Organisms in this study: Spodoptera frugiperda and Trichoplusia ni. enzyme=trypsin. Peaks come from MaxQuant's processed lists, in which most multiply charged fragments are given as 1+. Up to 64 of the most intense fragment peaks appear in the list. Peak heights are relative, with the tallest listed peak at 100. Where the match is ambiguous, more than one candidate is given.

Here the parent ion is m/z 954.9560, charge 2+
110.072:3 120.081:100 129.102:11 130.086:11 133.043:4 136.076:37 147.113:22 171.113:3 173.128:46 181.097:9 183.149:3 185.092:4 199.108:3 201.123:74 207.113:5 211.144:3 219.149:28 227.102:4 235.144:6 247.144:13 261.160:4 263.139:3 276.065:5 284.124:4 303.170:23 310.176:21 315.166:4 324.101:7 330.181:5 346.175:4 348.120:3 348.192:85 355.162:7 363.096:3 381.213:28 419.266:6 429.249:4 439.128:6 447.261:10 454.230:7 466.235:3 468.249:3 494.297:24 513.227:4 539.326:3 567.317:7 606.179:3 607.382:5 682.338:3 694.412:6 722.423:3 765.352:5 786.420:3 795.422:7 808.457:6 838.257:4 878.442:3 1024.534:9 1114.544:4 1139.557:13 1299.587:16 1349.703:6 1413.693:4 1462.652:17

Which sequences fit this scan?
SLFVYC[+57.0215]DSENSIIAYK (prob. 0.99)

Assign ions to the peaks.
immonium F = 120.081, y(1)-H2O = 129.102, y(1)-NH3 = 130.086, immonium C(cam) = 133.043, immonium Y = 136.076, y(1) = 147.113, a(2) = 173.128, b(2) = 201.123, FV-CO internal = 219.149, VY-CO internal = 235.144, FV internal = 247.144, LF internal = 261.160, VY internal = 263.139, C[+57.0215]D internal = 276.065, y(2) = 310.176, NSI internal = 315.166, YC[+57.0215] internal = 324.101, b(3)-H2O = 330.181, b(3) = 348.192, C[+57.0215]DS internal = 363.096, y(3) = 381.213, a(4) = 419.266, b(4)-H2O = 429.249, YC[+57.0215]D internal = 439.128, b(4) = 447.261, y(4) = 494.297, y(5) = 607.382, y(6) = 694.412, y(7) = 808.457, y(9) = 1024.534, y(10) = 1139.557, y(11) = 1299.587, y(12) = 1462.652

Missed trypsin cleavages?
Missed sites: 0.

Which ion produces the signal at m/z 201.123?
The ion at m/z 201.123 is b(2), corresponding to the first 2 residues (SL), charge 1+.